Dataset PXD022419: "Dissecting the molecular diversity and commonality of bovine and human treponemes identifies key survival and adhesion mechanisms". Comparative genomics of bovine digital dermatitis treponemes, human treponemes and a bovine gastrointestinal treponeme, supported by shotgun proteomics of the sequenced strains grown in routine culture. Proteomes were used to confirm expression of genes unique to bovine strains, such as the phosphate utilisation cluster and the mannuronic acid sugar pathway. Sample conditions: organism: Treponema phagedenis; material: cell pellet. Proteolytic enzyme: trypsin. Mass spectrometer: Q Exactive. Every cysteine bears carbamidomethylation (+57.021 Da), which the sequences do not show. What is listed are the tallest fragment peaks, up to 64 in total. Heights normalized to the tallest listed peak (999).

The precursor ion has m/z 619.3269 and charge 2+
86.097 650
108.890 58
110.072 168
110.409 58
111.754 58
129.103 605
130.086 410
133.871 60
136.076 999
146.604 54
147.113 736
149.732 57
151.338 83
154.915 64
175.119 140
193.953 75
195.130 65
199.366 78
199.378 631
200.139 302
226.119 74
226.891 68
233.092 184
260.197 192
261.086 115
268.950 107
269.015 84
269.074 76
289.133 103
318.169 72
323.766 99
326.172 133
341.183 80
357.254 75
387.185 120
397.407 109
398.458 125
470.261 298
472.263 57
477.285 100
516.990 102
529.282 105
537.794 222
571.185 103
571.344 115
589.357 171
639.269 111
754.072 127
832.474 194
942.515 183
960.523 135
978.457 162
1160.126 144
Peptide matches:
1) YNQDKSELIK: confident, 99%
Modified residues: none; Precursor error: +3.4 ppm; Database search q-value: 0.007; From protein: ribose-phosphate diphosphokinase (prs, A0A0B7GTB7); Protein positions: 47-56; Observed mass: 1236.639 Da; Residues the ladder does not order: N2-Q3, D4-K5, S6-L8
Annotated peaks:
86.097 650 L/I immonium
108.890 58 ?
110.072 168 ?
110.409 58 ?
111.754 58 ?
129.103 605 y1-H2O
130.086 410 y1-NH3
133.871 60 ?
136.076 999 Y immonium
146.604 54 ?
147.113 736 y1
149.732 57 ?
151.338 83 ?
154.915 64 ?
175.119 140 ?
193.953 75 ?
195.130 65 ?
199.366 78 ?
199.378 631 ?
200.139 302 ?
226.119 74 ?
226.891 68 ?
233.092 184 ?
260.197 192 y2
261.086 115 b2-NH3
268.950 107 ?
269.015 84 ?
269.074 76 ?
289.133 103 ?
318.169 72 ?
323.766 99 ?
326.172 133 ?
341.183 80 ?
357.254 75 ?
387.185 120 ?
397.407 109 ?
398.458 125 ?
470.261 298 ?
472.263 57 y8-NH3++
477.285 100 ?
516.990 102 ?
529.282 105 y9-NH3++
537.794 222 y9++
571.185 103 ?
571.344 115 y5-H2O
589.357 171 y5
639.269 111 ?
754.072 127 ?
832.474 194 y7
942.515 183 ?
960.523 135 ?
978.457 162 b8
1160.126 144 ?